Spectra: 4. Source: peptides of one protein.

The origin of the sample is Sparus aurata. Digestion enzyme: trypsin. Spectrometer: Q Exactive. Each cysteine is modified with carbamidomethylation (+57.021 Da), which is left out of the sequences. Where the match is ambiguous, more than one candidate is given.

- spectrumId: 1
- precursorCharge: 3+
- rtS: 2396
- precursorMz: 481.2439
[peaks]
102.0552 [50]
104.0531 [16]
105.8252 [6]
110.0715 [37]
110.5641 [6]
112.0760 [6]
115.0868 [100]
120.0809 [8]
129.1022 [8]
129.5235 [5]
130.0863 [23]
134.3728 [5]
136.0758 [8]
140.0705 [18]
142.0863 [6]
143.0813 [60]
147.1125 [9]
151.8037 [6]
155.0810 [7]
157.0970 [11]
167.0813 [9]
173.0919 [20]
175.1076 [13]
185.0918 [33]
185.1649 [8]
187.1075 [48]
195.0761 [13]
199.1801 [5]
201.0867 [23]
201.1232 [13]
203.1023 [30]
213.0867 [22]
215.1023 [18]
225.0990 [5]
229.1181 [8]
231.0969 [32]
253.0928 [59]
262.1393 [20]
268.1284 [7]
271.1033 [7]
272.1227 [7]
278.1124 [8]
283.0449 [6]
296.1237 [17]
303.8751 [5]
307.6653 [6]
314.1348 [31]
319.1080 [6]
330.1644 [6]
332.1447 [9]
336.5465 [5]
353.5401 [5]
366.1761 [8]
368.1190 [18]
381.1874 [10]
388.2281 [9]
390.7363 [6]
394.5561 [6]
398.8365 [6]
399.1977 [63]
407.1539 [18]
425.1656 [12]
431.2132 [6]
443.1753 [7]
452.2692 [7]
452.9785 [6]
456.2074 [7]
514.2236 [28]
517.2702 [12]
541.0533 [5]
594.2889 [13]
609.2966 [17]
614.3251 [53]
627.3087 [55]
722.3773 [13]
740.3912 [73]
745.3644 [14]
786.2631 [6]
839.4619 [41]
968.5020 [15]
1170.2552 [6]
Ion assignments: 147.1125 -> y1 +K, 262.1393 -> y2 +D, 399.1977 -> y3 +H, 514.2236 -> y4 +D, 627.3087 -> y5 +L, 740.3912 -> y6 +L, 839.4619 -> y7 +V, 968.5020 -> y8 +E, 143.0813 -> b2 +AA, 272.1227 -> b3 +E, 129.1022 -> y1-18, 130.0863 -> y1-17, 381.1874 -> y3-18, 609.2966 -> y5-18, 722.3773 -> y6-18, 456.2074 -> b5-18, 115.0868 -> a2, 173.0919 -> internal AE-28, 175.1076 -> internal TT-28, 185.0918 -> internal TT-18, 201.0867 -> internal AE, 201.1232 -> internal EV-28, 203.1023 -> internal TT, 213.0867 -> internal ET-18, 225.0990 -> internal DH-28, 229.1181 -> internal EV, 231.0969 -> internal ET, 253.0928 -> internal DH, 314.1348 -> internal ETT-18, 330.1644 -> internal TEV, 332.1447 -> internal ETT, 366.1761 -> internal LDH, 368.1190 -> internal DHD, 431.2132 -> internal TTEV, 102.0552 -> E immonium, 110.0715 -> H immonium
Candidate: AAETTEVLLDHDK
Conf.: 99%

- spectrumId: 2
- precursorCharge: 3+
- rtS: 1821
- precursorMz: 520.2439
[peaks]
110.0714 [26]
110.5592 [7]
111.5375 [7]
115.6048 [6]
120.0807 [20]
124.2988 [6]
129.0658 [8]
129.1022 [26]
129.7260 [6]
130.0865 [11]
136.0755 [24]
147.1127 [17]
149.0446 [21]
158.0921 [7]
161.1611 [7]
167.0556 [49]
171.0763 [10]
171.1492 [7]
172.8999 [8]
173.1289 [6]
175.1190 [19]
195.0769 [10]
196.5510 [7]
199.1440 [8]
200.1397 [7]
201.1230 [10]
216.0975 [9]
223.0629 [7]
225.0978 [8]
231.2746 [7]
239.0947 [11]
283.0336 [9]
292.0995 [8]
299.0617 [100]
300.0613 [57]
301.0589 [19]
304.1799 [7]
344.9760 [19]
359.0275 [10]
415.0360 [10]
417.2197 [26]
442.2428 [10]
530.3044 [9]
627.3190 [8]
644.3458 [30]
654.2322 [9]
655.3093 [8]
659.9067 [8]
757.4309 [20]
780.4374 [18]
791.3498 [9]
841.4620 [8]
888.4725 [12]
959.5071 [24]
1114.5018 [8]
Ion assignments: 175.1190 -> y1 +R, 417.2197 -> y3 +NQ, 530.3044 -> y4 +I, 644.3458 -> y5 +N, 757.4309 -> y6 +L, 888.4725 -> y7 +M, 959.5071 -> y8 +A, 216.0975 -> b2 +TN, 158.0921 -> y1-17, 627.3190 -> y5-17, 292.0995 -> b5-17^2, 654.2322 -> b6-17, 110.0714 -> H immonium
Candidate: TNCSHAMLNINQR
Conf.: 99%

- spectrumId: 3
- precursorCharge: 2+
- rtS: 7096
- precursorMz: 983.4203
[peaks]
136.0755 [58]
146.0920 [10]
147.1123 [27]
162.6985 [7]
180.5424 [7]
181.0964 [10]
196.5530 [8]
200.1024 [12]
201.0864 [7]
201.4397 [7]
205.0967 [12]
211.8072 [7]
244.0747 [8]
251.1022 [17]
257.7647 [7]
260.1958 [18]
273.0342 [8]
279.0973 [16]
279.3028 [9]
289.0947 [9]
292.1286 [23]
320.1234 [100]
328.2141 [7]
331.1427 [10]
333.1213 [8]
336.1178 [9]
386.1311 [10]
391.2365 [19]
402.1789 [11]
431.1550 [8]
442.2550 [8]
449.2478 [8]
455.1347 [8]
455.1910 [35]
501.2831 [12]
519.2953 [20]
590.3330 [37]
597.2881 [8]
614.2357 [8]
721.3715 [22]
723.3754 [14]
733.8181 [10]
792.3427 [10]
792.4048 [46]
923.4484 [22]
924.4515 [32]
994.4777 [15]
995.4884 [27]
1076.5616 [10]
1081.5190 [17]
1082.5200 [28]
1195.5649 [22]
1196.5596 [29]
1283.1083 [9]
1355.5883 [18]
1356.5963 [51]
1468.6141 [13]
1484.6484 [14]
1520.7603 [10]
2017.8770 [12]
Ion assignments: 147.1123 -> y1 +K, 260.1958 -> y2 +L, 391.2365 -> y3 +M, 519.2953 -> y4 +Q, 590.3330 -> y5 +A, 721.3715 -> y6 +M, 792.4048 -> y7 +A, 923.4484 -> y8 +M, 994.4777 -> y9 +A, 1081.5190 -> y10 +S, 1195.5649 -> y11 +N, 1355.5883 -> y12 +C, 205.0967 -> b2 +FG, 320.1234 -> b3 +D, 501.2831 -> y4-18, 733.8181 -> y13-17^2, 292.1286 -> a3, 200.1024 -> internal AQ, 251.1022 -> internal DY-28, 279.0973 -> internal DY, 289.0947 -> internal QC, 331.1427 -> internal MAQ, 336.1178 -> internal GDY, 402.1789 -> internal AMAQ, 136.0755 -> Y immonium, 1196.5596 -> y11 13C
Candidate: FGDYQCNSAMAMAQMLK
Conf.: 99%

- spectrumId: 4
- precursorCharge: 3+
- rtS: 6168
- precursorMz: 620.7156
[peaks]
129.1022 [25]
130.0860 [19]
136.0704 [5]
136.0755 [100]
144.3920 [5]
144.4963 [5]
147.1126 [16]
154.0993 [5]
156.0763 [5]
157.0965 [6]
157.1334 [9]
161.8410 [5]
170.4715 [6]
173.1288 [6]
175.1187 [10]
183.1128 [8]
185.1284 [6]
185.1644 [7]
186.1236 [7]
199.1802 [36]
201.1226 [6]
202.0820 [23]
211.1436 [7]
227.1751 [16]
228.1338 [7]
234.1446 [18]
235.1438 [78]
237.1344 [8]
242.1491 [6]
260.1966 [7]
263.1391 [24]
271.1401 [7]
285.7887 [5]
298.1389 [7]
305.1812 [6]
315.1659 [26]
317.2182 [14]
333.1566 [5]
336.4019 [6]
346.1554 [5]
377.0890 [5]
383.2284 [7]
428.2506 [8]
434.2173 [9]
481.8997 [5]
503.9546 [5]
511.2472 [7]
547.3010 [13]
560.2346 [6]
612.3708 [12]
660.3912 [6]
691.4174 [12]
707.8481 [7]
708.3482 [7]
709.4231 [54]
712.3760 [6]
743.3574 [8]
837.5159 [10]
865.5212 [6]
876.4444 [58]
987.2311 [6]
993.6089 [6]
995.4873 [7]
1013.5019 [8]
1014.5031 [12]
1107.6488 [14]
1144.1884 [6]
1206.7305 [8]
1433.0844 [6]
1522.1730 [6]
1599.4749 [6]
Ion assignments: 147.1126 -> y1 +K, 234.1446 -> y2 +S, 305.1812 -> y3 +A, 612.3708 -> y6 +PPL, 709.4231 -> y7 +P, 837.5159 -> y8 +K, 993.6089 -> y10 +GV, 1107.6488 -> y11 +N, 227.1751 -> b2 +LL, 428.2506 -> b4 +SN, 129.1022 -> y1-18, 130.0860 -> y1-17, 201.1226 -> y4-17^2, 691.4174 -> y7-18, 865.5212 -> y17-17^2, 199.1802 -> a2, 271.1401 -> internal VNG, 315.1659 -> internal LSN
Candidate: LLSNLLVNGVKPPPLASK
Conf.: 99%

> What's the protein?
Arginine--tRNA ligase, cytoplasmic (RARS1, A0A671U902).

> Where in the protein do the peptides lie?
TNCSHAMLNINQR (75-87), FGDYQCNSAMAMAQMLK (118-134), LLSNLLVNGVKPPPLASK (182-199), AAETTEVLLDHDK (566-578).

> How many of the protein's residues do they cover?
Residue count: 61 covered of 668 total (9%).